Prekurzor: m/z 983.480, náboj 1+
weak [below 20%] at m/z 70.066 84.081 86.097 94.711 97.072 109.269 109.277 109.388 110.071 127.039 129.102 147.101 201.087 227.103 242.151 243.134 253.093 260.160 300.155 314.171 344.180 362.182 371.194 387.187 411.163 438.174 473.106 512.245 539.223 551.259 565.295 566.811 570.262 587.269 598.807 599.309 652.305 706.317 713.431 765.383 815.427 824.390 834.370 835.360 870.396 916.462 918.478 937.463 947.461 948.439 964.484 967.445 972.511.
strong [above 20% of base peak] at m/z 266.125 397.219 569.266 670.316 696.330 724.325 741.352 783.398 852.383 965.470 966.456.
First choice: AELTGDHQL
Chance of being right: 0.99
Mods: none | Theoretical neutral mass: 982.4720 Da | Backbone bonds with an ion: 7 of 8 | Observed mass: 982.473 Da
Annotation:
immonium L/I: 86.10
immonium H: 110.07
b2: 201.09
y2-H2O: 242.15
EL internal: 243.13
DH internal: 253.09
y2: 260.16
HQ internal: 266.13
b3: 314.17
ELT internal: 344.18
LTGD internal: 387.19
y3: 397.22
TGDH internal: 411.16
GDHQ internal: 438.17
y4: 512.25
y5-H2O: 551.26
y5: 569.27
b6: 587.27
y6-H2O: 652.31
y6: 670.32
a7: 696.33
b7-H2O: 706.32
b7: 724.33
y7-H2O: 765.38
y7: 783.40
a8: 824.39
b8-H2O: 834.37
b8-NH3: 835.36
b8: 852.38
p-H2O: 965.47
p-NH3: 966.46

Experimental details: The sample under study is from Homo sapiens. The sample: strain: HMy2.C1R transfected with HLA-B*40:02; material: B lymphoblastoid cells; extract: HLA class I-bound peptides (W6/32 immunoaffinity, acid elution). There was no protease digestion in this experiment. The instrument was Q Exactive, and the fragmentation method was HCD.